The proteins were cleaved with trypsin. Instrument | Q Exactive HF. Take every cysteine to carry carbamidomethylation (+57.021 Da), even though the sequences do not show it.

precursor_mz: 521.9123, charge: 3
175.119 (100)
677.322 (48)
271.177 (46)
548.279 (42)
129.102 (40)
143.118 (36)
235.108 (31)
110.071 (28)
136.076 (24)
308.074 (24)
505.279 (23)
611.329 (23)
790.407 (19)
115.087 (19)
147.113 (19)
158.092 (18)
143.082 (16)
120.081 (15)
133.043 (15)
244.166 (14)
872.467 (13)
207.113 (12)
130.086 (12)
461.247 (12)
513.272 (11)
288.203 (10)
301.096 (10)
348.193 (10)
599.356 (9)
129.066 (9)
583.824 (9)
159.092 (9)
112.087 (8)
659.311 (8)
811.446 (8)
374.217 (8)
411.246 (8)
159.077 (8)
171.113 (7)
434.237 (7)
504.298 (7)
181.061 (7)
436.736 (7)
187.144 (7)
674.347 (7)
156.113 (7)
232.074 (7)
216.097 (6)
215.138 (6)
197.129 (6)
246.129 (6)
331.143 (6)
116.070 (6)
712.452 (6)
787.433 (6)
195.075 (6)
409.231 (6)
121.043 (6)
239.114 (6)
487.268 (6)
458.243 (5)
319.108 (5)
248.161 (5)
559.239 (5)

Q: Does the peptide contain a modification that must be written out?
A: Modified: yes (deamidation on Q10).

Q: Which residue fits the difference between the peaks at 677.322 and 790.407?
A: The separation is 113.085, consistent with leucine or isoleucine (L/I) at residue mass 113.084.

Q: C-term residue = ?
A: Arginine (R).

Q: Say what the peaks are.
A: 175.119 = y1 +R | 374.217 = y3 +AQ | 461.247 = y4 +S | 548.279 = y5 +S | 677.322 = y6 +Q[Deamidated] | 790.407 = y7 +I | 143.082 = b2 +AA | 559.239 = b6 | 158.092 = y1-NH3 | 659.311 = y6-H2O | 115.087 = a2 | 112.087 = immonium R-NH3

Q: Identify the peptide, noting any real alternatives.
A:
#1 AAEESASQIQ[Deamidated]SSAQR: 99%

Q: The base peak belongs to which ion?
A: m/z 175.119 is assigned as y1, that is, the last residue (R), charge 1+.

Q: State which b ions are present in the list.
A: b2 and b6.